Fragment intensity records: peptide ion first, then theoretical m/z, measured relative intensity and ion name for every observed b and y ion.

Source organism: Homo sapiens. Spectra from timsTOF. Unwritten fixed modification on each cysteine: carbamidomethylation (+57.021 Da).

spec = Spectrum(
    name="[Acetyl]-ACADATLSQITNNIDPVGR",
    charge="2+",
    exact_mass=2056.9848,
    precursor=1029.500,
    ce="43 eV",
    data=[(232.1404, 43, "y2"), (428.2616, 53, "y4"), (460.1497, 100, "b4"), (531.1868, 43, "b5"), (543.2885, 62, "y5"), (632.2344, 46, "b6"), (745.3185, 37, "b7"), (770.4155, 45, "y7"), (832.3505, 46, "b8"), (884.4584, 17, "y8"), (960.4091, 20, "b9"), (985.5062, 37, "y9"), (1073.4932, 23, "b10"), (1098.5902, 34, "y10"), (1226.6488, 14, "y11"), (1313.6808, 25, "y12"), (1402.6267, 22, "b13"), (1515.7108, 34, "b14"), (1527.8125, 40, "y14")]
)

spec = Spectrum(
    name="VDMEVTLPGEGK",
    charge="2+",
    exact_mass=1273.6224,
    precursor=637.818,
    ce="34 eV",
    data=[(215.1026, 79, "b2"), (390.1983, 100, "y4"), (574.2542, 66, "b5"), (701.3828, 92, "y7"), (885.4387, 32, "b8"), (929.4938, 38, "y9"), (1060.5343, 48, "y10"), (1071.5027, 38, "b10"), (1128.5242, 59, "b11")]
)

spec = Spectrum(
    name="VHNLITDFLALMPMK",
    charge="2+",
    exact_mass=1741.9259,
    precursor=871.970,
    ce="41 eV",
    data=[(237.1346, 19, "b2"), (351.1775, 100, "b3"), (375.2061, 60, "y3"), (464.2616, 35, "b4"), (506.2466, 21, "y4"), (577.3456, 44, "b5"), (619.3306, 13, "y5"), (678.3933, 19, "b6"), (690.3677, 10, "y6"), (793.4203, 27, "b7"), (803.4518, 29, "y7"), (940.4887, 19, "b8"), (950.5202, 15, "y8"), (1053.5728, 15, "b9"), (1065.5471, 18, "y9"), (1124.6099, 13, "b10"), (1166.5948, 8, "y10"), (1237.6940, 17, "b11"), (1279.6788, 29, "y11"), (1368.7344, 10, "b12"), (1392.7629, 22, "y12"), (1506.8059, 11, "y13")]
)

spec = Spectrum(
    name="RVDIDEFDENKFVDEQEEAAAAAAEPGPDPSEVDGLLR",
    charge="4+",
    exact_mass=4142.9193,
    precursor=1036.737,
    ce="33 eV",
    data=[(458.3085, 13, "y4"), (599.3091, 37, "y11++"), (599.3148, 27, "b5"), (672.4039, 24, "y6"), (676.3463, 100, "y13++"), (728.3574, 7, "b6"), (740.8676, 30, "y14++"), (776.3861, 19, "y15++"), (801.4465, 11, "y7"), (804.3887, 28, "b13++"), (811.9047, 56, "y16++"), (985.5313, 17, "y9"), (990.4527, 18, "b8"), (1054.9740, 28, "b17++"), (1155.0138, 17, "b19++"), (1190.5323, 23, "b20++"), (1197.6110, 18, "y11"), (1226.0510, 37, "b21++"), (1261.5696, 14, "b22++"), (1297.0881, 11, "b23++"), (1332.6067, 14, "b24++"), (1351.6852, 24, "y13"), (1397.1279, 22, "b25++"), (1474.1650, 11, "b27++"), (1480.7278, 17, "y14")]
)

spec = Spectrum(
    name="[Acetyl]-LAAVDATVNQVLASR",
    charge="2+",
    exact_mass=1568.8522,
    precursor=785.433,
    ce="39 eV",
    data=[(227.1390, 15, "b2"), (262.1510, 12, "y2"), (298.1761, 100, "b3"), (333.1881, 36, "y3"), (397.2445, 33, "b4"), (446.2722, 81, "y4"), (512.2715, 39, "b5"), (545.3406, 35, "y5"), (583.3086, 23, "b6"), (673.3992, 10, "y6"), (684.3563, 32, "b7"), (783.4247, 12, "b8"), (787.4421, 55, "y7"), (886.5105, 26, "y8"), (897.4677, 13, "b9"), (987.5582, 70, "y9"), (1025.5262, 8, "b10"), (1058.5953, 42, "y10"), (1124.5946, 19, "b11"), (1173.6222, 87, "y11"), (1272.6907, 24, "y12"), (1308.7158, 14, "b13"), (1343.7278, 9, "y13"), (1414.7649, 13, "y14")]
)

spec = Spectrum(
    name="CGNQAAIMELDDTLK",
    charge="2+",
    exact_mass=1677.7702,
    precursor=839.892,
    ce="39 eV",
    data=[(218.0594, 37, "b2"), (332.1023, 69, "b3"), (361.2445, 17, "y3"), (460.1609, 27, "b4"), (476.2715, 43, "y4"), (531.1980, 100, "b5"), (591.2985, 37, "y5"), (602.2351, 72, "b6"), (704.3825, 12, "y6"), (715.3192, 43, "b7"), (833.4251, 59, "y7"), (846.3597, 45, "b8"), (964.4656, 38, "y8"), (975.4023, 42, "b9"), (1077.5497, 72, "y9"), (1088.4863, 11, "b10"), (1148.5868, 93, "y10"), (1203.5133, 8, "b11"), (1219.6239, 44, "y11"), (1318.5402, 17, "b12"), (1347.6825, 36, "y12"), (1461.7253, 19, "y13"), (1532.6720, 13, "b14")]
)

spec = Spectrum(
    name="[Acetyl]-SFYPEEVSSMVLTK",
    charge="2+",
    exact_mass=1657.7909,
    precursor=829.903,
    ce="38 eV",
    data=[(277.1183, 100, "b2"), (361.2445, 9, "y3"), (440.1816, 25, "b3"), (460.3130, 20, "y4"), (537.2344, 22, "b4"), (591.3535, 13, "y5"), (666.2770, 14, "b5"), (678.3855, 23, "y6"), (765.4175, 13, "y7"), (864.4859, 15, "y8"), (894.3880, 14, "b7"), (981.4200, 10, "b8"), (993.5285, 12, "y9"), (1068.4520, 22, "b9"), (1122.5710, 24, "y10"), (1219.6239, 59, "y11"), (1298.5609, 7, "b11"), (1382.6873, 7, "y12"), (1411.6450, 15, "b12")]
)

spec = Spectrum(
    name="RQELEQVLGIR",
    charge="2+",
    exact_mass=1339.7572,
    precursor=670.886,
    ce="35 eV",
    data=[(285.1670, 67, "b2"), (345.2245, 50, "y3"), (458.3085, 76, "y4"), (527.2936, 76, "b4"), (557.3770, 32, "y5"), (656.3362, 62, "b5"), (685.4355, 40, "y6"), (784.3948, 87, "b6"), (814.4781, 100, "y7"), (883.4632, 58, "b7"), (927.5622, 30, "y8"), (996.5472, 22, "b8"), (1053.5687, 78, "b9"), (1056.6047, 62, "y9"), (1166.6528, 21, "b10"), (1184.6633, 45, "y10")]
)

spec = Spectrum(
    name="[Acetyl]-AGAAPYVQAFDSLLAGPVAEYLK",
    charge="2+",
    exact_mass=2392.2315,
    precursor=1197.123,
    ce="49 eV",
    data=[(242.1135, 4, "b3"), (260.1969, 7, "y2"), (313.1506, 16, "b4"), (410.2034, 13, "b5"), (423.2602, 19, "y3"), (552.3028, 6, "y4"), (573.2667, 16, "b6"), (623.3399, 22, "y5"), (672.3351, 52, "b7"), (722.4083, 6, "y6"), (800.3937, 34, "b8"), (819.4611, 30, "y7"), (871.4308, 17, "b9"), (876.4825, 100, "y8"), (947.5197, 56, "y9"), (1018.4993, 28, "b10"), (1060.6038, 29, "y10"), (1133.5262, 12, "b11"), (1173.6877, 4, "y11"), (1220.5582, 10, "b12"), (1260.7198, 11, "y12"), (1333.6423, 4, "b13"), (1375.7467, 7, "y13"), (1446.7263, 13, "b14"), (1517.7634, 7, "b15"), (1522.8152, 9, "y14"), (1574.7849, 7, "b16"), (1593.8523, 4, "y15")]
)